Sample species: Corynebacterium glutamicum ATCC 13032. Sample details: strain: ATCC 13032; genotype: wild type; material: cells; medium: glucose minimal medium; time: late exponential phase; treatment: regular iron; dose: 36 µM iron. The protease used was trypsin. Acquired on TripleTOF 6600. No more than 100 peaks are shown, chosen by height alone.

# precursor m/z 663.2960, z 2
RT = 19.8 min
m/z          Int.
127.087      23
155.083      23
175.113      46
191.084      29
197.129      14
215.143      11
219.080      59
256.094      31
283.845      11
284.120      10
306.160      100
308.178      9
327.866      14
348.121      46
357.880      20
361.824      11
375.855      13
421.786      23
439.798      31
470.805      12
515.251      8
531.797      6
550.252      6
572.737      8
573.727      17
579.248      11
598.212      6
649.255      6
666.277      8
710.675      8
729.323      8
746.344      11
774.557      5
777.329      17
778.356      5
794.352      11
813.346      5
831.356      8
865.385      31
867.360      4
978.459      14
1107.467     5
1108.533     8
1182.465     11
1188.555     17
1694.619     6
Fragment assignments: a(2) 191.084 | b(2) 219.080 | y(2) 306.160 | b(3) 348.121 | y(5) 579.248 | y(6)-NH3 649.255 | y(6) 666.277 | b(7)-H2O 729.323 | y(7)-NH3 777.329 | y(7) 794.352 | y(8) 865.385 | y(9) 978.459
First choice: M[Oxidation]AEIAQSGTDMR
Reliability: very high, 99%
Molecular formula: C51H88N16O21S2
Monoisotopic mass: 1324.5751 Da
Mass error: +1.7 ppm
Bond coverage: 7 of 11
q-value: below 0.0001
Source protein: Phage shock protein A (IM30), suppresses sigma54-dependent transcription (Cgl2949, Q8NLJ3)
Position in protein: 216-227
Protein's organism: Corynebacterium glutamicum
Order not shown by the fragments: M1-A2, G8-D10, M11-R12